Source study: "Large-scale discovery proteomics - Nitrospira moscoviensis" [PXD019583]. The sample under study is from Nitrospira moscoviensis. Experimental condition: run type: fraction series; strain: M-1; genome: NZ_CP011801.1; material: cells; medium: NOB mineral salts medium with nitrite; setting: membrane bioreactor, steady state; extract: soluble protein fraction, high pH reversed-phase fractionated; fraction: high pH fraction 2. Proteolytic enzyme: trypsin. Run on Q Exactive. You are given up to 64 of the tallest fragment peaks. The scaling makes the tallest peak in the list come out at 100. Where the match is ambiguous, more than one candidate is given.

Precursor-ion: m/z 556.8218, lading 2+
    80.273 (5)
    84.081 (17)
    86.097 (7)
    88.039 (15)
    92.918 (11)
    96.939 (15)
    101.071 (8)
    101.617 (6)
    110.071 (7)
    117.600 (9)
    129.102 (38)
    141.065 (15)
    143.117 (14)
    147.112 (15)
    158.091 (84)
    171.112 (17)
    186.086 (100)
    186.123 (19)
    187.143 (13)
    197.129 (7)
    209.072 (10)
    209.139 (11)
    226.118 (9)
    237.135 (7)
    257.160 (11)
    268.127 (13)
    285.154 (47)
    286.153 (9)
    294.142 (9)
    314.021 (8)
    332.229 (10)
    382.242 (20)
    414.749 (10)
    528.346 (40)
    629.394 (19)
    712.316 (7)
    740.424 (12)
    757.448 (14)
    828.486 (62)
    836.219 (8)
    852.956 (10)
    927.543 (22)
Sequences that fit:
#1 NAVAQTPVGKK [0.99]
Cleavages seen: 7 of 10
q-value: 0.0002
Source protein: Putative periplasmic serine endoprotease DegP-like (NITMOv2_3472, A0A0K2GG75)
Residues: 369-379
Protein's organism: Nitrospira moscoviensis
Order not fixed by the main ion series: N1-A2, P7-V8, G9-K10
Ions assigned: imm(K-NH3) 84.081; imm(Q) 101.071; y1-H2O+ 129.102; int. AV-CO 143.117; y1+ 147.112; a2+ 158.091; int. AV 171.112; b2+ 186.086; int. GK 186.123; int. PV 197.129; a3+ 257.160; b3-NH3+ 268.127; b3+ 285.154; y3+ 332.229; int. PVGK 382.242; y8++ 414.749; y5+ 528.346; y6+ 629.394; y7-NH3+ 740.424; y7+ 757.448; y8+ 828.486